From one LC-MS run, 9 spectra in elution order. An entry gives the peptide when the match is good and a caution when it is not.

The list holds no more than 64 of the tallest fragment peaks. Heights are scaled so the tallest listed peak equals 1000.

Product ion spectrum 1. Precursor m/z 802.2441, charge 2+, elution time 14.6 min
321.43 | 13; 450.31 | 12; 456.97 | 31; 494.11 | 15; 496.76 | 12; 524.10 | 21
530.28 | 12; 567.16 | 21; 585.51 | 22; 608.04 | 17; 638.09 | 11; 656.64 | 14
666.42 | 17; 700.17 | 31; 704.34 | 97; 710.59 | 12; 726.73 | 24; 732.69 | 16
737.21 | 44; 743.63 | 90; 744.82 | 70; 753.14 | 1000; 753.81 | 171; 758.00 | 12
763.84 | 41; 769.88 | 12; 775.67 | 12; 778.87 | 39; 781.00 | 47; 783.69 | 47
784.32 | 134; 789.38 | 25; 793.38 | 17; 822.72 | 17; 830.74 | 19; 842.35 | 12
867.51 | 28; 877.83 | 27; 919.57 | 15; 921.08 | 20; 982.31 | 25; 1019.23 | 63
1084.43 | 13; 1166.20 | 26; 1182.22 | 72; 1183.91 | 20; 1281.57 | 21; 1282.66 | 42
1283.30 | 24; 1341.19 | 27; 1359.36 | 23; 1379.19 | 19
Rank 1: SHDS(+79.97)DDS(+79.97)DYTSSK
Certainty: 70%
Runners-up: S(+79.97)HDSDDS(+79.97)DYTSSK, probability 25%
The fragments leave the site open.
Assigned peaks for the leading candidate: precursor-H3PO4++ at 753.14, b9 at 1182.22, b8 at 1019.23, b6 at 737.21, y6 at 700.17, y8 at 982.31, b10 at 1283.30, b12-H3PO4 at 1359.36, b5-H3PO4 at 524.10, y5-H2O at 567.16

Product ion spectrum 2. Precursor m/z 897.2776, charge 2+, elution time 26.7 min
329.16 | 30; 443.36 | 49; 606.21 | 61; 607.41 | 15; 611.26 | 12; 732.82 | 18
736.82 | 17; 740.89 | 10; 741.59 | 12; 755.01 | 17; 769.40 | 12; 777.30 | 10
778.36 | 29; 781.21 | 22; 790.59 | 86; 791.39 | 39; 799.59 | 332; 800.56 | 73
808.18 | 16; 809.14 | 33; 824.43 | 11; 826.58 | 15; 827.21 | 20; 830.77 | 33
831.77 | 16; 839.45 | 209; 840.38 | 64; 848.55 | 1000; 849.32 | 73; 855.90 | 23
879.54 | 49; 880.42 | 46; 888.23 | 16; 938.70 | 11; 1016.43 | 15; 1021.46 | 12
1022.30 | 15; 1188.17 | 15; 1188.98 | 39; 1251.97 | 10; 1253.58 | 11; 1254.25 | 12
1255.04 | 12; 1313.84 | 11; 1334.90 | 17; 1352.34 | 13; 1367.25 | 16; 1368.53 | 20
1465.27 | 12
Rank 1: S(+79.97)C(+57.02)DYGDVSQC(+57.02)GET(+79.97)R
Certainty: 60%
Runners-up: S(+79.97)C(+57.02)DYGDVS(+79.97)QC(+57.02)GETR, probability 25%
The fragments leave the site open.
Assigned peaks for the leading candidate: precursor-H3PO4++ at 848.55, b4 at 606.21, b3 at 443.36, b6 at 778.36, y12-H3PO4 at 1368.53, b4 iso1 at 607.41

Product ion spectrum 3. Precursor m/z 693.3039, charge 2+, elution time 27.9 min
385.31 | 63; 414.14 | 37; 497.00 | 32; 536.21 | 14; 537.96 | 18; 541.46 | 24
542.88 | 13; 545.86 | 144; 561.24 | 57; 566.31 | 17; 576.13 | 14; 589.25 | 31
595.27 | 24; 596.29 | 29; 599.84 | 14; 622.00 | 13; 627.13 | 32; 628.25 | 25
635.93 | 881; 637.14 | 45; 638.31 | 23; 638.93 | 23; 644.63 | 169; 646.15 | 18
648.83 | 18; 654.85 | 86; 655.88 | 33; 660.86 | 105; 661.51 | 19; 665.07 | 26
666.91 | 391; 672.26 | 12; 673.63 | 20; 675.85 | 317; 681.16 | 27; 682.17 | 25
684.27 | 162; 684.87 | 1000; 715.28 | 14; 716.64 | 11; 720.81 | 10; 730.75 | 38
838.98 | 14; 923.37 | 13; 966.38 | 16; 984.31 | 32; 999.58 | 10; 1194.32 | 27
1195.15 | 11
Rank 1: no confident match

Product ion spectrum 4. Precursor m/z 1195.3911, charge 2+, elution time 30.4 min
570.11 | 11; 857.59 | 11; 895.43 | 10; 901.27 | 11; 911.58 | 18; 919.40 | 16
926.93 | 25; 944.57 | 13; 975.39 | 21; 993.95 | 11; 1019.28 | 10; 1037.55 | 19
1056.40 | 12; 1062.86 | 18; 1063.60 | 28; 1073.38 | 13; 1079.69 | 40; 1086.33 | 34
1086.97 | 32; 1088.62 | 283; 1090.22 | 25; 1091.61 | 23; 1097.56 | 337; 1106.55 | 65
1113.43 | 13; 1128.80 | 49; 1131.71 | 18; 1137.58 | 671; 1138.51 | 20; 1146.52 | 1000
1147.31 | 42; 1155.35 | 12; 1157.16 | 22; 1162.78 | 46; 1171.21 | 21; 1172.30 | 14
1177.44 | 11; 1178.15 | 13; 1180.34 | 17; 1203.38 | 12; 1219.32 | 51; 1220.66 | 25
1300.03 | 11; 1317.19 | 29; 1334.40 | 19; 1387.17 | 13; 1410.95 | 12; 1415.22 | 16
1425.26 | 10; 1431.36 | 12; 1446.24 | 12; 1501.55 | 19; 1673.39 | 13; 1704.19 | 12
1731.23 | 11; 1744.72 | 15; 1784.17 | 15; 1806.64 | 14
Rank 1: AFGES(+79.97)STES(+79.97)DEDEEEGC(+57.02)SHK
Certainty: 35%
Runners-up: AFGESS(+79.97)TES(+79.97)DEDEEEGC(+57.02)SHK, probability 25%; AFGESST(+79.97)ES(+79.97)DEDEEEGC(+57.02)SHK, probability 15%; AFGES(+79.97)S(+79.97)TESDEDEEEGC(+57.02)SHK, probability 10%
The fragments leave the site open.
Assigned peaks for the leading candidate: precursor-H3PO4++ at 1146.52, y10 at 1219.32, y18++ at 1086.33, b12-H3PO4 at 1317.19, y9 at 1090.22, y8 at 975.39, b10 at 1171.21, b10 iso1 at 1172.30

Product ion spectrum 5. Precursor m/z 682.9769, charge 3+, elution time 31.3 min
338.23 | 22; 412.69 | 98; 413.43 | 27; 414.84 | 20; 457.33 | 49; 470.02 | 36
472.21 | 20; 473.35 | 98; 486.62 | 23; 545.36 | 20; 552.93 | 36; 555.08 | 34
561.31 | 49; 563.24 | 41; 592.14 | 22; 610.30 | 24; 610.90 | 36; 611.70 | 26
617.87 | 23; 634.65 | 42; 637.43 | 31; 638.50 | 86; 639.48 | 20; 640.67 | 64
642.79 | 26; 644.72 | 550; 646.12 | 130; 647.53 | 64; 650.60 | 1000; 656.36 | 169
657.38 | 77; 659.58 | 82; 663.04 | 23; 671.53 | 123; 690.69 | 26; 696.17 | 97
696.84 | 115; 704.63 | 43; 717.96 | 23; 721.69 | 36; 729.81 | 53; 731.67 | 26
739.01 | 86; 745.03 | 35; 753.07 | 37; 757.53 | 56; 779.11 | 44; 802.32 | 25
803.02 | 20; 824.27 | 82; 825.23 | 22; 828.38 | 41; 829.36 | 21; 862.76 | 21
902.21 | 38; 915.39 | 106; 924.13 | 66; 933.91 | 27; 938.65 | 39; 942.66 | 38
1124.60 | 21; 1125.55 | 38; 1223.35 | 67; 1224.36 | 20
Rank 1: VTDKVLTANS(+79.97)NPSS(+79.97)PSAAK
Certainty: 85%
Runners-up: VTDKVLTANS(+79.97)NPS(+79.97)SPSAAK, probability 10%
The fragments leave the site open.
Formula: C79H137N23O36P2; Calculated monoisotopic mass: 2045.9072 Da; Bond coverage: 7 of 18; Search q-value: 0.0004; Residues whose order the peaks leave open: V1-T2, D3-K4, V5-L6, N9-N11, P12-S14, P15-K19
Assigned peaks for the leading candidate: precursor-H3PO4+++ at 650.60, b6 at 656.36, y12++ at 646.12, y5 at 473.35, y8++ at 412.69, y13++ or b13-NH3++ at 696.17, b6-H2O at 638.50, b14-H3PO4++ at 739.01, y8 at 824.27, b6 iso1 at 657.38, y17++ at 924.13, y13-H3PO4++ at 647.53, b7 at 757.53, y11-H3PO4++ at 561.31, b11-H3PO4++ at 563.24, b8 at 828.38, b18-H3PO4++ at 902.21, b11-H3PO4 at 1125.55, y15++ at 802.32, y8 iso1 at 825.23, b8 iso1 at 829.36

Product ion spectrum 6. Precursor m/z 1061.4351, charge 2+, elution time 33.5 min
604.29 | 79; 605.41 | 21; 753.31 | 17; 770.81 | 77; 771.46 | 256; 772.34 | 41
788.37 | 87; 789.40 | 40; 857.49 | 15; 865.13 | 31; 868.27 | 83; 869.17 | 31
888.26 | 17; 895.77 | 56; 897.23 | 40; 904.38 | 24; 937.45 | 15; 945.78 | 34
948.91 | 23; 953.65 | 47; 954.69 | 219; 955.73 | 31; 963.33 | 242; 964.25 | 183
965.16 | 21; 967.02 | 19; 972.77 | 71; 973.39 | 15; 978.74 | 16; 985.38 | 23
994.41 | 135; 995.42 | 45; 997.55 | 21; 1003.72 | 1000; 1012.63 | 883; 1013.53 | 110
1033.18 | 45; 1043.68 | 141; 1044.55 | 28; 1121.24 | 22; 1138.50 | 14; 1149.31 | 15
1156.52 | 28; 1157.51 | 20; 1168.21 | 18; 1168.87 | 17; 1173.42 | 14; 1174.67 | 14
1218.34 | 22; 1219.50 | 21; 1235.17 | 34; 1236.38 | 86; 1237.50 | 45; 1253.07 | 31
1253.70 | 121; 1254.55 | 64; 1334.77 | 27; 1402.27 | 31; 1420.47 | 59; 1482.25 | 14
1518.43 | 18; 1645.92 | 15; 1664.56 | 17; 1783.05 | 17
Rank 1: SEIRESSPSNS(+79.97)PS(+79.97)PQGFR
Certainty: 95%
Formula: C81H130N26O37P2; Calculated monoisotopic mass: 2120.8565 Da; Bond coverage: 5 of 17; Residues whose order the peaks leave open: S1-S7, N10-S11, P12-S13, P14-R18
Assigned peaks: precursor-H3PO4++ at 1012.63, b7-H2O or y6 at 771.46, b12-H3PO4 at 1253.70, y10 at 1236.38, y7 at 868.27, y5 at 604.29, b7 at 789.40, y7 iso1 at 869.17, b11-H3PO4 at 1156.52, y16-H3PO4++ at 904.38, y10-H2O at 1218.34, y5 iso1 at 605.41, y10-H2O iso1 at 1219.50, b11-H3PO4 iso1 at 1157.51, y8-H3PO4 at 937.45, b9 at 973.39, y10-H3PO4 at 1138.50

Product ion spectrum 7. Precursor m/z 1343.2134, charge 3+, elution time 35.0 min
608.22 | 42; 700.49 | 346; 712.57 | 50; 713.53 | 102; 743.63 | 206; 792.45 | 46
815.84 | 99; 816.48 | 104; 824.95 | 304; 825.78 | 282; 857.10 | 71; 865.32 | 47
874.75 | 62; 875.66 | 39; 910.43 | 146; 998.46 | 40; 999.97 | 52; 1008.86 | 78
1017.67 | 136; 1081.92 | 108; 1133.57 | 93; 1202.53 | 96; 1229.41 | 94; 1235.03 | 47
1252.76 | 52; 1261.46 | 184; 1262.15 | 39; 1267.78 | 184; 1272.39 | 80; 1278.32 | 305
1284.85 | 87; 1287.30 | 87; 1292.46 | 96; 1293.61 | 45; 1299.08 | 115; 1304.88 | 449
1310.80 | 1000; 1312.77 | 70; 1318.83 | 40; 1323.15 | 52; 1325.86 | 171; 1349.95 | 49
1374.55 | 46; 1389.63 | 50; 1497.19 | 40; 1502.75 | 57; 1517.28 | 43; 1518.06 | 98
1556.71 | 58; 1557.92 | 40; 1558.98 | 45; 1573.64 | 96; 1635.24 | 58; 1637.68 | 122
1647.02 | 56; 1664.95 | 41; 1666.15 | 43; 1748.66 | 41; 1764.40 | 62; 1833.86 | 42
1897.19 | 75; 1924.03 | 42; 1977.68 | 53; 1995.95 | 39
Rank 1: NNPES(+79.97)DEET(+79.97)NTDEETEQSAVYSPSANTAKQPTNAAK
Certainty: 35%
Runners-up: NNPES(+79.97)DEETNT(+79.97)DEETEQSAVYSPSANTAKQPTNAAK, probability 30%; NNPESDEET(+79.97)NT(+79.97)DEETEQSAVYSPSANTAKQPTNAAK, probability 5%; NNPES(+79.97)DEETNTDEET(+79.97)EQSAVYSPSANTAKQPTNAAK, probability 5%
The fragments leave the site open.
Assigned peaks for the leading candidate: precursor-H3PO4+++ at 1310.80, y16++ at 824.95, y15++ at 743.63, y24++ or y34-H2O+++ at 1261.46, y18++ or y9-H2O at 910.43, y20++ at 1017.67, y30-NH3++ or y30-H2O++ at 1637.68, y21++ at 1081.92, b16-NH3 at 1977.68, y24-H2O++ at 1252.76, y28++ at 1517.28

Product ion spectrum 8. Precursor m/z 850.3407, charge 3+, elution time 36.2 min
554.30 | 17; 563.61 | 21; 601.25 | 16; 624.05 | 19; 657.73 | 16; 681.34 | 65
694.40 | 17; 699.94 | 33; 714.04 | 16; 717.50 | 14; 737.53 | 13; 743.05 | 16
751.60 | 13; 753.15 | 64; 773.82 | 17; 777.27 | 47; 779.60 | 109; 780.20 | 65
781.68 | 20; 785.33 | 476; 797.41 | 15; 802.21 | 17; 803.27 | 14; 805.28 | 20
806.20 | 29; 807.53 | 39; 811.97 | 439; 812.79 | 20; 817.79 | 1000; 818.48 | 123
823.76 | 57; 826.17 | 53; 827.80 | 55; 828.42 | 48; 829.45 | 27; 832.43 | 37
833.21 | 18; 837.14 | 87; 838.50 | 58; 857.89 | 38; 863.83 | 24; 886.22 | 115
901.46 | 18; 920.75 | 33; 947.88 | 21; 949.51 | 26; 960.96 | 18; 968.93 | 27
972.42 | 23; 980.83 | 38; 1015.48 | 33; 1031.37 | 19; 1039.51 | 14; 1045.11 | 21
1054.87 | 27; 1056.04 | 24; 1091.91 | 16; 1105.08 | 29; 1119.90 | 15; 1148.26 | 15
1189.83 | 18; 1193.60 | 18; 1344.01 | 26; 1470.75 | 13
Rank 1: no reliable match

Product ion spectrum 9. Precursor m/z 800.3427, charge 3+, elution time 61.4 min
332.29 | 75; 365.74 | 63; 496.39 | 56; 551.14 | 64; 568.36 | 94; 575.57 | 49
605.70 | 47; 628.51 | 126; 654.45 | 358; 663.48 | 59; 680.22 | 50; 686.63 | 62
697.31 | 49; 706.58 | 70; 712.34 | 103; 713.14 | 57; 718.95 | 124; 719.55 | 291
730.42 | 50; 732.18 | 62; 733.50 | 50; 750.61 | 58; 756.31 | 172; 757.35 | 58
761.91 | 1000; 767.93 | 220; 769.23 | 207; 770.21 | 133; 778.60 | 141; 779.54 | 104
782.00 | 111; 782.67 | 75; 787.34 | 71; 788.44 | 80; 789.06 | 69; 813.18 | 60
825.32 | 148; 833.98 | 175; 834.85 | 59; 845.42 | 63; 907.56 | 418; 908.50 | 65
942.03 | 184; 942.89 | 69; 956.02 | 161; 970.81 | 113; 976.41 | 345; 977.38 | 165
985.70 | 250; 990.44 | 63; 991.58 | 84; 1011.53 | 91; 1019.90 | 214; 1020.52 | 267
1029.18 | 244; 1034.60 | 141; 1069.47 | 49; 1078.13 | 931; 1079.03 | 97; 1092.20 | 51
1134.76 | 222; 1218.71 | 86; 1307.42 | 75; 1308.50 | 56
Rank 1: MLSSS(+79.97)FEDDPFFADSFLAHR
Certainty: 80%
Runners-up: MLSS(+79.97)SFEDDPFFADSFLAHR, probability 20%
The fragments leave the site open.
Assigned peaks for the leading candidate: y18++ at 1078.13, y15++ at 907.56, y11++ at 654.45, y17-H3PO4++ at 985.70, y18-H3PO4++ at 1029.18, y19++ at 1134.76, precursor-H3PO4+++ at 767.93, y13++ or b13-H2O++ at 769.23, y16-H3PO4++ at 942.03, y14++ at 833.98, y17++ at 1034.60, y6-H2O or y12++ at 712.34, b3 at 332.29, y6++ at 365.74, y7 at 845.42, y4 at 496.39, b9 at 1092.20, y6 at 730.42

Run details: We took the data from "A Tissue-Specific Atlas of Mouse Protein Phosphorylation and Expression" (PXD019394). This one is from Mus musculus. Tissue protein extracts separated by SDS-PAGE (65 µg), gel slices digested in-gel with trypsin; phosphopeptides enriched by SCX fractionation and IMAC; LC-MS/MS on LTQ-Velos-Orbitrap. The digesting enzyme was trypsin. The technique used to fragment the peptides was CID. Expect fragment mass errors of up to 0.5 m/z.